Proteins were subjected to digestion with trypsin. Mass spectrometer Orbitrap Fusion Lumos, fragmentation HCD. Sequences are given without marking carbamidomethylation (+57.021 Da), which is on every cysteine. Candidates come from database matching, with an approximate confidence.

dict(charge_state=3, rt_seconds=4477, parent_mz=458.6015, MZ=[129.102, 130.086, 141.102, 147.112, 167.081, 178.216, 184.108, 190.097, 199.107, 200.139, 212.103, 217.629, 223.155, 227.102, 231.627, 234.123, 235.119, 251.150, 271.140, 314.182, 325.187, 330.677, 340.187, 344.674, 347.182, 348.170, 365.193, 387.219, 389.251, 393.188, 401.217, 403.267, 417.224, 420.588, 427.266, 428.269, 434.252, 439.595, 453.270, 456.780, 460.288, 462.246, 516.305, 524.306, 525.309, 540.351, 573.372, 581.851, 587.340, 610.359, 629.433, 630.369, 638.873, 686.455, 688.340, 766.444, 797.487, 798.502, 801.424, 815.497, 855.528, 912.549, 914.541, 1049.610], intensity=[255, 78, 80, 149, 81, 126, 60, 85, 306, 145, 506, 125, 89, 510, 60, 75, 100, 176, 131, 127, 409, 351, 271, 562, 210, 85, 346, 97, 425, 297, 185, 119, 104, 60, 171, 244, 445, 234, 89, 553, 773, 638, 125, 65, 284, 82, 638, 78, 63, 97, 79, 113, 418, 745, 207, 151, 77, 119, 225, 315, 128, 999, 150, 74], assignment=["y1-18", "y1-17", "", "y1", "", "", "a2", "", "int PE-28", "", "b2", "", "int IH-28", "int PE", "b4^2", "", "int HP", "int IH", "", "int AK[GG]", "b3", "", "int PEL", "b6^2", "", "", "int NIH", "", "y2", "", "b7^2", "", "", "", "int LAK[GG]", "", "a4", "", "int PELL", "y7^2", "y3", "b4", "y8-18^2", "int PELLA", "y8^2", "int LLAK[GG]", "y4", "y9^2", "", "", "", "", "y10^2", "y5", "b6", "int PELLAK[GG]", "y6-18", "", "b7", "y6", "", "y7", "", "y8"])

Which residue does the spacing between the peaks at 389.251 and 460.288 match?
The two peaks differ by 71.037; this matches alanine (A), residue mass 71.037.

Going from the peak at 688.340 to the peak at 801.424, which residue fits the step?
The observed gap, 113.084, agrees with the residue mass of leucine or isoleucine (L/I), 113.084.

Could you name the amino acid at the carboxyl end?
Lysine, i.e. K.

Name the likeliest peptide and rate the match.
1) PNIHPELLAK[GG]K (99%)

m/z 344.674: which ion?
mz=344.674; ion=b6^2; description=the first 6 residues (PNIHPE), charge 2+